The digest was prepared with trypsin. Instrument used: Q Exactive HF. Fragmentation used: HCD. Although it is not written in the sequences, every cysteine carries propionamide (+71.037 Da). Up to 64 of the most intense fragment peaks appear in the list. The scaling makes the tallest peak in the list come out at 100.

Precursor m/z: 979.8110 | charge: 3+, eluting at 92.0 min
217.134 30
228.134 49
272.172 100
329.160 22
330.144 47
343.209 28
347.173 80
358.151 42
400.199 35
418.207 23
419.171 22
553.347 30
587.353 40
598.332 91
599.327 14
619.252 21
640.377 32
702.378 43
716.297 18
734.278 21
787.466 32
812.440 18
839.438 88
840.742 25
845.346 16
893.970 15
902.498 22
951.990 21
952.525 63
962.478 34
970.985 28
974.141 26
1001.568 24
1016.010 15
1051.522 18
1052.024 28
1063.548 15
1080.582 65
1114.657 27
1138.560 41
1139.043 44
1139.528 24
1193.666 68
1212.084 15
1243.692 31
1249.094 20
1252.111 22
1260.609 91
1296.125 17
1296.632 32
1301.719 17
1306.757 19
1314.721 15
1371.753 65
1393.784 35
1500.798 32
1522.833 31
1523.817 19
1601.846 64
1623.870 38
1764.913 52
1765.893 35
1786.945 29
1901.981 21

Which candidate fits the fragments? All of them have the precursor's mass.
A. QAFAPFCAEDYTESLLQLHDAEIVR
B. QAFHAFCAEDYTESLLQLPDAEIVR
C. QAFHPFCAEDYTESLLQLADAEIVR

A, namely QAFAPFCAEDYTESLLQLHDAEIVR.

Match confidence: 0.99
Peak annotations: 329.160: b3-H2O, 330.144: b3-NH3, 347.173: b3, 400.199: b4-H2O, 418.207: b4, 587.353: y5, 619.252: internal-PFCAE, 702.378: y6, 812.440: y14++, 839.438: y7, 893.970: y15++, 952.525: y8, 974.141: precursor-NH3+++, 1016.010: y17++, 1051.522: y18++, 1052.024: y18++ isotope, 1063.548: y9-NH3, 1080.582: y9, 1138.560: y19++, 1193.666: y10, 1212.084: y20++, 1252.111: y21-NH3++, 1260.609: y21++, 1296.125: y22++, 1296.632: y22++ isotope, 1306.757: y11, 1393.784: y12, 1522.833: y13, 1623.870: y14, 1786.945: y15, 1901.981: y16